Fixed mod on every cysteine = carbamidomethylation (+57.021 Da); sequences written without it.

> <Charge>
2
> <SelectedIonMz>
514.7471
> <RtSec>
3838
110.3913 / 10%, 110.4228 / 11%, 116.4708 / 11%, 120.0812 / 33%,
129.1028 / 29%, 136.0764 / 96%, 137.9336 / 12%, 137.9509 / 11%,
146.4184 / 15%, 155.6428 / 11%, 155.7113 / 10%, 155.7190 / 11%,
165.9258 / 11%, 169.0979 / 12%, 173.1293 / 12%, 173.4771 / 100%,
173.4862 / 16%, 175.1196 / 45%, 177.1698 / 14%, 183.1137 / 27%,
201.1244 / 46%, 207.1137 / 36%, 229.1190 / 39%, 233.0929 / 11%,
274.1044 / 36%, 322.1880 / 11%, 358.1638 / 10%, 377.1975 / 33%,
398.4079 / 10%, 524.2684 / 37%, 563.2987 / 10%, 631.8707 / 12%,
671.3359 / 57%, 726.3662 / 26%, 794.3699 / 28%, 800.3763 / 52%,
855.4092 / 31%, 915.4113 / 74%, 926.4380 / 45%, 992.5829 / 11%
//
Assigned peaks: 175.1196 y1 | 377.1975 y3 | 524.2684 y4 | 671.3359 y5 | 800.3763 y6 | 915.4113 y7 | 229.1190 b2 | 358.1638 b3 | 201.1244 a2 | 120.0812 F immonium
Peptide: LDEFFMAR (confident, 99%)
Chemical formula: C47H69N11O13S | Theoretical neutral mass: 1027.4797 Da | Mass error: -0.1 ppm | Cleavages seen: 6 of 7 | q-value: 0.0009
Probable second peptide in the scan: ISGEVMAEYMEKR [z=3] - 563.2987 y4 | 726.3662 y5 | 855.4092 y6 | 926.4380 y7

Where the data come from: The sample is from Nitratidesulfovibrio vulgaris str. Hildenborough. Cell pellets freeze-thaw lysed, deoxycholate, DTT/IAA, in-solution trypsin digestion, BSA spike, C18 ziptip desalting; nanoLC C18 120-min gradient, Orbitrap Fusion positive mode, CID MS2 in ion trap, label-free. Conditions of this sample: strain: Hildenborough DSM 644; material: whole cell pellet; treatment: no sulfamethoxazole; dose: 0 µM; medium: hydrogen, acetate, sulfate; time: day 31, late stationary phase; extract: tryptic digest of crude extract. Digested with trypsin. These are HCD spectra acquired on Orbitrap Fusion.